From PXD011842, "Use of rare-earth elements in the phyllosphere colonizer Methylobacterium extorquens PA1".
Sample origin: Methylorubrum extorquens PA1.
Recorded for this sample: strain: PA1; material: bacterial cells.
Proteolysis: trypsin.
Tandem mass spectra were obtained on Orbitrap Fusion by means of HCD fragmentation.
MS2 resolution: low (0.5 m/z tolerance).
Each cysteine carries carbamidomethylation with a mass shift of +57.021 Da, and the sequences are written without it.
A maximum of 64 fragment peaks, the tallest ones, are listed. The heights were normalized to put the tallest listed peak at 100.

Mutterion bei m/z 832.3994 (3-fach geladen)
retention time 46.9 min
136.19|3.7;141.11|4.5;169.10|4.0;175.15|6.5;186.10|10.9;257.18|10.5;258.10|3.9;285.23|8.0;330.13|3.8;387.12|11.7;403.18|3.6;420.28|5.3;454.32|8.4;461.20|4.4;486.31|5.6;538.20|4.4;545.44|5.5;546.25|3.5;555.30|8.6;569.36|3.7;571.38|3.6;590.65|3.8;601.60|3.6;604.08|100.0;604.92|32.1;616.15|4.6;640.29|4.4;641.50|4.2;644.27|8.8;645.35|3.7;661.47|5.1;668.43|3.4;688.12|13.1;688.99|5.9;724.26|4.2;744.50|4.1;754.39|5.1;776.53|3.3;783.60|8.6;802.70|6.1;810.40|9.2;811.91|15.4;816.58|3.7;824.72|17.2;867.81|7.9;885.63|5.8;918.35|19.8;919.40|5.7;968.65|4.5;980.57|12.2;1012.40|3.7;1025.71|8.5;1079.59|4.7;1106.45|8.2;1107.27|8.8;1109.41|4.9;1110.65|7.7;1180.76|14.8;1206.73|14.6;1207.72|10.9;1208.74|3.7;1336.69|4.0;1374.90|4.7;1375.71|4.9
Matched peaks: 175.15 (y1 +R); 454.32 (y4 +HAA); 783.60 (y7 +VTE); 555.30 (y10(2+) +PQT); 1206.73 (y11 +P); 604.08 (y11(2+)); 1374.90 (y13 +PA); 688.12 (y13(2+)); 918.35 (y17(2+)); 1106.45 (y20(2+) +YNV); 186.10 (b3 +GGA); 285.23 (b4 +V); 661.47 (b7 +YNV); 644.27 (b7-NH3); 257.18 (a4); 420.28 (a5); 136.19 (imm. Y); 1207.72 (y11 13C); 1375.71 (y13 13C)
Peptide matches:
1) GGAVYNVTDDEPAPPQTVTEHAAR, 0.90
Modified residues: none
Calculated mass: 2494.1724 Da
Precursor mass error: +1.6 ppm
Matched intensity: 47%
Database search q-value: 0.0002
Protein's organism: Methylorubrum extorquens
Measured neutral mass: 2494.176 Da
Residues whose order the peaks leave open: G1-A3, Y5-V7, T8-E11, P12-A13, P15-T17, V18-E20, H21-A23